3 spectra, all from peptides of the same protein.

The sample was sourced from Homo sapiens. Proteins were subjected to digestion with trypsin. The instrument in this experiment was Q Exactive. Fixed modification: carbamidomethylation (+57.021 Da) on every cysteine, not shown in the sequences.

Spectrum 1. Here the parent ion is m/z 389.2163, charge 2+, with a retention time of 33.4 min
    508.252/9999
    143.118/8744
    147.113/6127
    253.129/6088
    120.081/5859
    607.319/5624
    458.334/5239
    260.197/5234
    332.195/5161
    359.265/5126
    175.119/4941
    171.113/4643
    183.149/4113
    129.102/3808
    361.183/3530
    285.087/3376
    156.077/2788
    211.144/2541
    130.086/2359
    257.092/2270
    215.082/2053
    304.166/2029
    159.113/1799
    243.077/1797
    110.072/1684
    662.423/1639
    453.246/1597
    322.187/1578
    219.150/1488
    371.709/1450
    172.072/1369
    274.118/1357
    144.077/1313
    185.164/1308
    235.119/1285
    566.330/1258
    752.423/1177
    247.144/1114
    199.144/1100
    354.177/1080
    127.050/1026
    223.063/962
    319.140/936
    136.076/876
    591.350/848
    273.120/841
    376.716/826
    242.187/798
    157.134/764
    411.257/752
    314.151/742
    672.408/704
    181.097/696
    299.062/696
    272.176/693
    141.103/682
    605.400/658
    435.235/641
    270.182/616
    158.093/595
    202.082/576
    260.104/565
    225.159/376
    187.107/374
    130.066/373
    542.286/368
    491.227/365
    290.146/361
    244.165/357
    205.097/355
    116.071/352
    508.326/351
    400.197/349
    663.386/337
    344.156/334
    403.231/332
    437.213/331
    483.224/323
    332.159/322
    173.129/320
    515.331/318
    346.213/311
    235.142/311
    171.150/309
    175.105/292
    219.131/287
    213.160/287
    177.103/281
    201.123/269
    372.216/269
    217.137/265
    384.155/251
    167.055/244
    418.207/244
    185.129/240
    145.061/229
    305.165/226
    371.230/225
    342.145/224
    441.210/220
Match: GLVFADR
How sure: good
Fragment assignments: 508.252 y4, 143.118 a2, 120.081 immonium F, 607.319 y5, 175.119 y1, 171.113 b2, 361.183 y3, 304.166 y5 2+, 273.120 y2-NH3, 242.187 a3, 270.182 b3, 158.093 y1-NH3, 491.227 y4-NH3, 290.146 y2, 344.156 y3-NH3

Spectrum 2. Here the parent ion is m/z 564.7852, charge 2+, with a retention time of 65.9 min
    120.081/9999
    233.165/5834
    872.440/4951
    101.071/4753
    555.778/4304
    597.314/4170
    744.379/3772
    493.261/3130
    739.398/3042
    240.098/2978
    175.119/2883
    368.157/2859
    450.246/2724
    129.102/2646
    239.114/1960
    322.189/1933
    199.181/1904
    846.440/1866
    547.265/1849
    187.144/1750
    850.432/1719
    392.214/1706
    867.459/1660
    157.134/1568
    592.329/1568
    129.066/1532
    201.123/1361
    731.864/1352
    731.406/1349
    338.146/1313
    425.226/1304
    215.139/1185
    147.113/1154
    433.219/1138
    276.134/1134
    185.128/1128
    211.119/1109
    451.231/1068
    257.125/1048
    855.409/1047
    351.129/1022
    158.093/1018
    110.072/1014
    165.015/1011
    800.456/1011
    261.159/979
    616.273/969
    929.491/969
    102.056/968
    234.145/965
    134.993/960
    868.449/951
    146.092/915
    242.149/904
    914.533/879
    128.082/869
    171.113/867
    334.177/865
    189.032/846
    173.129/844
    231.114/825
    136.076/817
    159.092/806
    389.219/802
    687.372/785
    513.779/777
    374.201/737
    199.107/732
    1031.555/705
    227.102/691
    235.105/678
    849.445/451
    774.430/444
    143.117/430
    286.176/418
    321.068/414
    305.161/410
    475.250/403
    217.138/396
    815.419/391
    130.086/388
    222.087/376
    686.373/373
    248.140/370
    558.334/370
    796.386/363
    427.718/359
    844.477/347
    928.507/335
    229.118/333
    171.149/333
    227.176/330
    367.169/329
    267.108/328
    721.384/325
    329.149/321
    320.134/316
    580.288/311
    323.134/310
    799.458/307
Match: QQQFFQFR
How sure: firm
Fragment assignments: 120.081 immonium F, 872.440 y6, 101.071 a1, 555.778 precursor-H2O 2+, 597.314 y4, 744.379 y5, 240.098 b2-NH3, 175.119 y1, 368.157 b3-NH3, 450.246 y3, 239.114 b2-H2O, 322.189 y2, 433.219 y3-NH3, 257.125 b2, 855.409 y6-NH3, 158.093 y1-NH3, 305.161 y2-NH3, 367.169 b3-H2O, 580.288 y4-NH3

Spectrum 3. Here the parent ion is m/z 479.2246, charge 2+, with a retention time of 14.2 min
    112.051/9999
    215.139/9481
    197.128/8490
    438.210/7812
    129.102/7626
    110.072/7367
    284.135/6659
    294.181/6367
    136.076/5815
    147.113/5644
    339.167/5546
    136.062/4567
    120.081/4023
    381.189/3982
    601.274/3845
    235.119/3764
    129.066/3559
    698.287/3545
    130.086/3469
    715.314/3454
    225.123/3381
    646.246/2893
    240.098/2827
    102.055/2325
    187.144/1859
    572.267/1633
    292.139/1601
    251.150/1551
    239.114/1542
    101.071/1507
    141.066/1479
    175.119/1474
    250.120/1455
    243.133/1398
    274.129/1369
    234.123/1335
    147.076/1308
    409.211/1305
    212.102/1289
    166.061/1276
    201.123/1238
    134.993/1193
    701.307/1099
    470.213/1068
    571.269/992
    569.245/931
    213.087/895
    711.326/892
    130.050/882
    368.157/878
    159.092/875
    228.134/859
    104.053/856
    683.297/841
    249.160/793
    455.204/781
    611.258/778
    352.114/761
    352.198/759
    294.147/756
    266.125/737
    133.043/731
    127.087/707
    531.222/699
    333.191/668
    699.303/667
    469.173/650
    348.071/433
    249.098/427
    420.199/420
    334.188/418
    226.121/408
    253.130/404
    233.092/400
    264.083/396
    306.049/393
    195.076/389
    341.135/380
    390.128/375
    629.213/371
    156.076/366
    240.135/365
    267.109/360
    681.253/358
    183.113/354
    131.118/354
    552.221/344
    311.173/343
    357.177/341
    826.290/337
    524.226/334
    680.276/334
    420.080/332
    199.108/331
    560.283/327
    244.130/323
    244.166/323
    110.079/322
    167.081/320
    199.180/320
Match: ELNYGPHQ
How sure: firm
Fragment assignments: 215.139 a2, 438.210 y4, 110.072 immonium H, 284.135 y2, 136.076 immonium Y, 339.167 b3-H2O, 381.189 y3, 601.274 y5, 129.066 y1-H2O, 698.287 y6-NH3, 715.314 y6, 225.123 b2-H2O, 102.055 a1, 292.139 internal GPH, 101.071 immonium Q, 243.133 b2, 147.076 y1, 130.050 y1-NH3, 455.204 internal YGPH, 266.125 y2-H2O, 420.199 y4-H2O, 267.109 y2-NH3, 357.177 b3

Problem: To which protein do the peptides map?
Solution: Beta-galactosidase (lacZ, P00722, Escherichia coli).

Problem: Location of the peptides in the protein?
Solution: GLVFADR (606-612), QQQFFQFR (624-631), ELNYGPHQ (944-951).

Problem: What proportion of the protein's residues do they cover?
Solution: A total of 23 of 1024 residues (2%).